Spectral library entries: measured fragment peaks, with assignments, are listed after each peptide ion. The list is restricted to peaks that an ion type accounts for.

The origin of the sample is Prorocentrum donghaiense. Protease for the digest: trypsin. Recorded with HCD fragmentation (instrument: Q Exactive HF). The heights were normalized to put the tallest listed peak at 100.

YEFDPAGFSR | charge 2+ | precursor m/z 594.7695
102.055 / 8% "imm. E"
120.081 / 15% "imm. F"
136.075 / 100% "imm. Y"
141.102 / 2% "PA-CO internal"
169.096 / 2% "PA internal"
175.119 / 12% "y1"
226.117 / 1% "PAG internal"
235.107 / 1% "FS internal"
262.149 / 3% "y2"
263.100 / 1% "FD internal"
265.117 / 67% "a2"
293.113 / 37% "b2"
373.183 / 2% "PAGF internal"
466.240 / 4% "y4"
537.276 / 5% "y5"
616.317 / 2% "y6-H2O"
617.302 / 5% "y6-NH3"
634.329 / 97% "y6"
749.358 / 8% "y7"
896.422 / 17% "y8"
1025.465 / 5% "y9"
ID confidence: 0.99

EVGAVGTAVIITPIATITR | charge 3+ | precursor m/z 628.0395
102.055 / 4% "a1"
129.102 / 5% "VG-CO internal"
157.096 / 4% "VG internal"
175.118 / 9% "y1"
183.149 / 27% "PI-CO internal"
187.144 / 6% "IT-CO internal"
201.123 / 32% "a2"
211.107 / 9% "b2-H2O"
211.144 / 15% "PI internal"
215.137 / 7% "IT internal"
229.117 / 5% "b2"
259.136 / 5% "y2-NH3"
268.127 / 7% "b3-H2O"
286.140 / 4% "b3"
329.180 / 5% "AVGT internal"
339.166 / 15% "b4-H2O"
456.236 / 4% "b5"
490.295 / 6% "y4"
561.335 / 35% "y5"
667.338 / 7% "b8-H2O"
674.413 / 7% "y6"
685.352 / 6% "b8"
766.410 / 8% "b9-H2O"
771.472 / 100% "y7"
784.416 / 5% "b9"
872.518 / 36% "y8"
985.601 / 25% "y9"
1098.693 / 5% "y10"
ID confidence: 0.99

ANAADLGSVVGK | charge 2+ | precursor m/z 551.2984
129.102 / 58% "y1-H2O"
130.086 / 21% "y1-NH3"
147.113 / 40% "y1"
158.092 / 20% "a2"
169.060 / 26% "b2-NH3"
186.087 / 100% "b2"
204.134 / 34% "y2"
240.097 / 14% "b3-NH3"
257.124 / 45% "b3"
286.138 / 6% "DLG internal"
303.202 / 27% "y3"
311.135 / 12% "b4-NH3"
546.325 / 34% "y6"
774.436 / 32% "y8"
845.469 / 27% "y9"
916.505 / 13% "y10"
ID confidence: 0.99

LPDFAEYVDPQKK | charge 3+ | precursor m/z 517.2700
101.071 / 17% "imm. Q"
102.055 / 36% "imm. E"
120.081 / 81% "imm. F"
129.102 / 56% "y1-H2O"
130.086 / 23% "y1-NH3"
136.075 / 100% "imm. Y"
147.112 / 46% "y1"
183.148 / 12% "a2"
211.143 / 6% "b2"
275.207 / 20% "y2"
334.138 / 5% "DFA internal"
348.153 / 5% "FAE internal"
354.212 / 12% "PQK internal"
360.154 / 26% "PDF internal"
403.262 / 5% "y3"
431.190 / 21% "PDFA internal"
500.319 / 91% "y4"
560.234 / 25% "PDFAE internal"
615.340 / 19% "y5"
673.313 / 7% "b6"
714.413 / 14% "y6"
877.475 / 6% "y7"
1077.559 / 6% "y9"
ID confidence: 0.99

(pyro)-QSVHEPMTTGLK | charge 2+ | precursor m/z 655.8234
110.071 / 87% "imm. H"
129.102 / 40% "y1-H2O"
130.086 / 30% "y1-NH3"
147.113 / 52% "y1"
260.196 / 6% "y2"
267.107 / 18% "HE internal"
317.217 / 20% "y3"
407.204 / 46% "a4"
418.263 / 8% "y4"
435.198 / 71% "b4"
519.311 / 7% "y5"
536.245 / 9% "a5"
564.238 / 56% "b5"
730.372 / 6% "y7-NH3"
747.407 / 100% "y7"
792.336 / 8% "b7"
858.432 / 7% "y8-H2O"
876.432 / 19% "y8"
1051.440 / 6% "b10"
1164.542 / 7% "b11"
ID confidence: 0.99

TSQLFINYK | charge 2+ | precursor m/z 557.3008
101.071 / 47% "imm. Q"
120.081 / 68% "imm. F"
129.102 / 69% "y1-H2O"
130.086 / 14% "y1-NH3"
136.075 / 100% "imm. Y"
147.113 / 28% "y1"
161.092 / 27% "a2"
171.076 / 7% "b2-H2O"
189.087 / 12% "b2"
200.139 / 7% "IN-CO internal"
216.097 / 10% "SQ internal"
228.135 / 8% "IN internal"
233.165 / 10% "LF-CO internal"
261.159 / 10% "LF internal"
299.134 / 3% "b3-H2O"
310.175 / 15% "y2"
317.145 / 6% "b3"
375.199 / 11% "FIN internal"
407.190 / 6% "y3-NH3"
424.218 / 24% "y3"
537.301 / 15% "y4"
684.370 / 21% "y5"
797.453 / 13% "y6"
908.488 / 6% "y7-NH3"
ID confidence: 0.99